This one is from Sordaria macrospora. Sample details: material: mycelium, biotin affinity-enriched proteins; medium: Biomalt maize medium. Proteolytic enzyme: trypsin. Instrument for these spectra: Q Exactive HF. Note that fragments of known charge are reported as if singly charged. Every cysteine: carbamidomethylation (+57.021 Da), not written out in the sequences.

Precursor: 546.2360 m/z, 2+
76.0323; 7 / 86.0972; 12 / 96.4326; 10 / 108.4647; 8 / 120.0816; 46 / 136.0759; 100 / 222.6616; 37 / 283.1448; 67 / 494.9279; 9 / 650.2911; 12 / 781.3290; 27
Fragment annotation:
y5	650.2911
y6 +M	781.3290
a2	283.1448
imm. F	120.0816
imm. Y	136.0759
Peptide candidates:
1. YFMEMNTR	80%
Measured neutral mass: 1090.457 Da